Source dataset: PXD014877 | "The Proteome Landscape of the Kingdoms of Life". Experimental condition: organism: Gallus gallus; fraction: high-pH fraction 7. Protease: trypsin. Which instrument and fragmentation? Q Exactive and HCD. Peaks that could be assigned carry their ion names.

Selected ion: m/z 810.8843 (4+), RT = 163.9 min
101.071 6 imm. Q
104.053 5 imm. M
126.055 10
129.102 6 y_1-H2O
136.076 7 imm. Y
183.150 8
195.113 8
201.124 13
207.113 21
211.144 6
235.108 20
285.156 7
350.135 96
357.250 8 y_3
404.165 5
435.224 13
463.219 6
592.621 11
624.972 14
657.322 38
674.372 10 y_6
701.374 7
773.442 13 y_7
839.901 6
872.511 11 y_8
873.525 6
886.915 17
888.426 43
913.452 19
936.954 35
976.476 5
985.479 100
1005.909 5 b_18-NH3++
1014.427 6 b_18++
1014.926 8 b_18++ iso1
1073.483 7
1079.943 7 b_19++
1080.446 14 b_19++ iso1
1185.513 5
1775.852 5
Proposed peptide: PGVFYGQC[Carbamidomethyl]SEIC[Carbamidomethyl]GANHSYMPIVVESTPLK
Estimated confidence: 0.60
Precursor neutral mass: 3239.508 Da